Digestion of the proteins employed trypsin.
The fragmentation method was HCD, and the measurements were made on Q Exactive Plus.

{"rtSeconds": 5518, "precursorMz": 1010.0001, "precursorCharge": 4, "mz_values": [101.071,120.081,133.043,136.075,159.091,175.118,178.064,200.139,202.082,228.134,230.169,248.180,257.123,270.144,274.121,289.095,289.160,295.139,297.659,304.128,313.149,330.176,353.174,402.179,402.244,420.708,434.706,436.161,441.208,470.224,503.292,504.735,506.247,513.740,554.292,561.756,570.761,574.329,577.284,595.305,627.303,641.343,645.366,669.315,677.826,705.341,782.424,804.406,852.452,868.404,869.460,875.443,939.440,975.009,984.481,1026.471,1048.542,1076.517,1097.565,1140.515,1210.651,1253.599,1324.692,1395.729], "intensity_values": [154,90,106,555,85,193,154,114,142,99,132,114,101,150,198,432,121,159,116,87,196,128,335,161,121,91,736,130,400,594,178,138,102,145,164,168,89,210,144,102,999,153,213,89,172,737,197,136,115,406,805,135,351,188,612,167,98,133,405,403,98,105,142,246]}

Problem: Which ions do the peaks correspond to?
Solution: 101.071 immonium Q, 120.081 immonium F, 133.043 immonium C(cam), 136.075 immonium Y, 175.118 y1, 200.139 int(NI-28), 202.082 int(SN), 228.134 int(NI), 230.169 intact tag, 257.123 int(QQ), 274.121 int(LC(+57.02)), 289.095 int(C(+57.02)Q), 289.160 y2, 295.139 int(PSQ-18), 313.149 int(PSQ), 402.179 int(LC(+57.02)Q), 402.244 y3, 436.161 int(C(+57.02)QF), 441.208 int(PSQQ), 503.292 y4, 506.247 b2, 554.292 int(PSQQI), 574.329 y5, 577.284 b3, 641.343 b4-64, 645.366 y6, 705.341 b4, 782.424 y7, 804.406 b5-64, 868.404 b5, 869.460 y8, 875.443 b6-64, 939.440 b6, 975.009 y18^2, 984.481 y9, 1026.471 b7, 1048.542 y19^2, 1076.517 b8-64, 1097.565 y10, 1140.515 b8, 1210.651 y11, 1253.599 b9, 1324.692 y12, 1395.729 y13

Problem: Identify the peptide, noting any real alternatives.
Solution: {"(+229.16)-EM(+15.99)AQYASNITSVLC(+57.02)QFPSQQIANILDSHAATLNR": "confident, 99%"}

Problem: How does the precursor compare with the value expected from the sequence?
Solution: From the calculated m/z, 1010.0069, an error of -6.7 ppm follows.

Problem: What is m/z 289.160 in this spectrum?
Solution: What appears at m/z 289.160 is y2, namely the last 2 residues (NR), charge 1+.

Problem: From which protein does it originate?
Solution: Acetyl-CoA carboxylase 1 (Acaca, Q5SWU9), residues 920 to 953.